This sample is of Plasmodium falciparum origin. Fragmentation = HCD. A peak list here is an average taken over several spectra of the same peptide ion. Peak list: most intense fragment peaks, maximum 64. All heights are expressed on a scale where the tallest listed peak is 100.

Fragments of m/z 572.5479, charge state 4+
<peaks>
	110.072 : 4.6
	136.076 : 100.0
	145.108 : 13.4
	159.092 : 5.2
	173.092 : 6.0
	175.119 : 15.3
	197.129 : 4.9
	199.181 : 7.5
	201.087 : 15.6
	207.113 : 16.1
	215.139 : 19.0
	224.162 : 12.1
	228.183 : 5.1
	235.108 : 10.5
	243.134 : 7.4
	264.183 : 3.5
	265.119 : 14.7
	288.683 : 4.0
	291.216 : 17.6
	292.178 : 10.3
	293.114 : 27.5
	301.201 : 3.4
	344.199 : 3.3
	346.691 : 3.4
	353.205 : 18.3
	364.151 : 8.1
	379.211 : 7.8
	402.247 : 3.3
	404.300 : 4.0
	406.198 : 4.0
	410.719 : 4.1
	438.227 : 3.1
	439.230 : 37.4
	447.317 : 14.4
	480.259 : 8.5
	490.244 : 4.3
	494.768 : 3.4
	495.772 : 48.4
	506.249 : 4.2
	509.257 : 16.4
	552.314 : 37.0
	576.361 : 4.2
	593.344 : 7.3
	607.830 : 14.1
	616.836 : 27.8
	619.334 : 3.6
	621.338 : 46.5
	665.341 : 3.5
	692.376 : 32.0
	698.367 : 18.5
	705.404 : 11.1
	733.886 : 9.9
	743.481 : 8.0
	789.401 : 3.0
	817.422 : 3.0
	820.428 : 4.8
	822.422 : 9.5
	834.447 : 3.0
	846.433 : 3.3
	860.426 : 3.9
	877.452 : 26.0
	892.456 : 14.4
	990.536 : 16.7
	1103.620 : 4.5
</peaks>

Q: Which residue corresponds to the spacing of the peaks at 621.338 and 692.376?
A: The spacing of 71.038 matches alanine (A), whose residue mass is 71.037.

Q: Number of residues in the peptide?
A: 17 residues.

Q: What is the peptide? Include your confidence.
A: [iTRAQ4plex]-FSEIAEAYEILGDEEK[iTRAQ4plex]R (confident)

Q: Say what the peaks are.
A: 136.08 -> imm. Y | 145.11 -> whole tag | 173.09 -> internal AE-CO | 175.12 -> y_1 | 201.09 -> internal AE | 207.11 -> internal AY-CO | 215.14 -> internal EI-CO | 224.16 -> y_2 2+ | 235.11 -> internal AY | 243.13 -> internal EI | 264.18 -> a_1 | 265.12 -> internal YE-CO | 288.68 -> y_3 2+ | 292.18 -> b_1 | 293.11 -> internal YE | 344.20 -> y_4-H2O 2+ | 353.21 -> y_4 2+ | 364.15 -> internal EAY | 379.21 -> b_2 | 402.25 -> internal EK[iTRAQ4plex] | 406.20 -> internal YEI | 410.72 -> y_5 2+ | 439.23 -> y_6 2+ | 447.32 -> y_2 | 480.26 -> a_3 | 490.24 -> b_3-H2O | 495.77 -> y_7 2+ | 552.31 -> y_8 2+ | 576.36 -> y_3 | 593.34 -> a_4 | 607.83 -> y_9-H2O 2+ | 616.84 -> y_9 2+ | 621.34 -> b_4 | 692.38 -> b_5 | 698.37 -> y_10 2+ | 705.40 -> y_4 | 733.89 -> y_11 2+ | 789.40 -> y_12-H2O 2+ | 820.43 -> y_5 | 860.43 -> y_6-NH3 | 877.45 -> y_6 | 892.46 -> b_7 | 990.54 -> y_7 | 1103.62 -> y_8

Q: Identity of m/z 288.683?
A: It is y_3 2+ at m/z 288.683: the last 3 residues (EKR), charge 2+.

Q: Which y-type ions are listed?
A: y1, y2, y3, y4, y5, y6, y7, y8, y9, y10 and y11.

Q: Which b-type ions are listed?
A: b1, b2, b4, b5 and b7.